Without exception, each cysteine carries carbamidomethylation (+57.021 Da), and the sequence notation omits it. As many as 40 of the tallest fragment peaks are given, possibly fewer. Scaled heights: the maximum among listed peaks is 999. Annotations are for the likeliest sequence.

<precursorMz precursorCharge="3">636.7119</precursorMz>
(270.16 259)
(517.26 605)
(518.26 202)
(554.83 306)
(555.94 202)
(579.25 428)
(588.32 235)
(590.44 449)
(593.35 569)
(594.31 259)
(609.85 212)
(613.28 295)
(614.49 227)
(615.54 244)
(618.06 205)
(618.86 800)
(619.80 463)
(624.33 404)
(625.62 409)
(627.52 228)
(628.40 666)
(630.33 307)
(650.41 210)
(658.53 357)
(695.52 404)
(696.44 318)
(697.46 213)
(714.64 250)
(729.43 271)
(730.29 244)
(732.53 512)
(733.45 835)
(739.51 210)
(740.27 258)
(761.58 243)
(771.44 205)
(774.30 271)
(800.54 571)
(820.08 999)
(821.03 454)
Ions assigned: 517.26: y(4), 630.33: y(5) +L, 729.43: y(6) +V, 800.54: y(7) +A, 658.53: y(13)++, 771.44: y(15)++ +LL, 820.08: y(16)++ +P, 270.16: b(3) +VAV, 593.35: b(6) +PLL, 554.83: b(12)++, 590.44: b(13)++ +A, 518.26: y(4) 13C, 594.31: b(6) 13C
Best candidate: VAVPLLSSGGQVAVLELQK
Estimated probability: 0.99
Formula: C86H150N22O26
Calculated mass: 1907.1092 Da
Intensity explained: 36%
Backbone bonds with an ion: 7 of 18
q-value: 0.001
Protein match: Coronin-7 (Coro7, Q9D2V7)
Protein positions: 508-526
Organism: Mus musculus
Neutral mass: 1907.114 Da
Residues the ladder does not order: V1-V3, S7-V12, E16-K19

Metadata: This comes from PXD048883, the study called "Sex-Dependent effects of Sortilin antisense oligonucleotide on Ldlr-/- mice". Sample origin: Mus musculus. Conditions of this sample: material: aortic arch; genotype: Ldlr knockout; medium: high-fat diet; time: 15 weeks of treatment; treatment: control antisense oligonucleotide (ASO-CT). The sample was digested using trypsin. The measurements used Orbitrap Fusion Lumos as the mass spectrometer and CID for fragmentation. Expect fragment mass errors of up to 0.5 m/z.